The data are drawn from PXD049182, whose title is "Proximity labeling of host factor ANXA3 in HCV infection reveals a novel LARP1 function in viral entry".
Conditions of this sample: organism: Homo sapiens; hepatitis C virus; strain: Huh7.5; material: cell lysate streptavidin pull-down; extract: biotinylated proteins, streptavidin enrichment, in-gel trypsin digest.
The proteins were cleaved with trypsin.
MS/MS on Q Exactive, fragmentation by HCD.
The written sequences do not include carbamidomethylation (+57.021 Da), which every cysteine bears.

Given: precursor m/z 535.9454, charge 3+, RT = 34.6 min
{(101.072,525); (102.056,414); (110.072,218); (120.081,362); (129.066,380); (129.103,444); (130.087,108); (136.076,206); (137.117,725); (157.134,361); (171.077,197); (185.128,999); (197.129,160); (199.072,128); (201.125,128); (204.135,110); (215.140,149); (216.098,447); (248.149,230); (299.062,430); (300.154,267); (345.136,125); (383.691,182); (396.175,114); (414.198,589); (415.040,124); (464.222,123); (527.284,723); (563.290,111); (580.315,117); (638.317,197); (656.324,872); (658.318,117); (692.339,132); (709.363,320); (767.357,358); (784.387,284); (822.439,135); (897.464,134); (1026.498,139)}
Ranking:
- TNEK[Label:13C(6)15N(2)]VELQELNDR[Label:13C(6)15N(4)], probability 99%
Monoisotopic mass: 1604.8125 Da
Mass error: +1.2 ppm
Bond coverage: 11 of 12
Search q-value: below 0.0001
Precursor neutral mass: 1604.814 Da
Annotation: {"Imm-Q": 101.072, "Imm-E": 102.056, "y_1": 185.128, "b_2-17": 199.072, "b_2": 216.098, "y_2": 300.154, "b_3": 345.136, "y_6-18^2+": 383.691, "y_3": 414.198, "b_4-17": 464.222, "y_4": 527.284, "y_9^2+": 563.290, "b_5": 580.315, "y_5-18": 638.317, "y_5": 656.324, "b_6-17": 692.339, "b_6": 709.363, "y_6-17": 767.357, "y_6": 784.387, "b_7": 822.439, "y_7": 897.464, "y_8": 1026.498}